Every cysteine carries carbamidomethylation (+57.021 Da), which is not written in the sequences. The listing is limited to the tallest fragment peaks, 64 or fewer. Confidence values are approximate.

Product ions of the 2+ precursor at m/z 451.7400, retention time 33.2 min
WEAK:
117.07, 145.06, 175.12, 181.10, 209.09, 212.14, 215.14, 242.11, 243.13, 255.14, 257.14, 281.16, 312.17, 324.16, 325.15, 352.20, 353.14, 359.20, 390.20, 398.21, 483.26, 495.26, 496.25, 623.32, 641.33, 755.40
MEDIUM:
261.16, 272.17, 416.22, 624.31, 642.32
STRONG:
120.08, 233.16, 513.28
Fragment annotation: 513.28 [y5]; 233.16 [a2]; 120.08 [F immonium]; 261.16 [b2]; 642.32 [y6]; 272.17 [y2]; 416.22 [y4]; 624.31 [y6-18]; 255.14 [y2-17]; 257.14 [y5^2]; 495.26 [y5-18]; 496.25 [y5-17]; 175.12 [y1]; 117.07 [internal GS-28]; 755.40 [y7]; 243.13 [internal LQ[Deamidated]]; 359.20 [y3]; 398.21 [y4-18]; 390.20 [b3]; 242.11 [internal PGS]; 145.06 [internal GS]; 215.14 [internal LQ[Deamidated]-28]
Interpretation: FLQ[Deamidated]PGSPR
Assignment confidence: 99%
Could also be: none
Elemental formula: C41H63N11O12; Monoisotopic mass: 901.4658 Da; Error: -0.4 ppm; Intensity explained: 92%; Precursor neutral mass: 901.465 Da

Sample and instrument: Sample species: Homo sapiens. Digestion protease: trypsin. The experiment used HCD for fragmentation.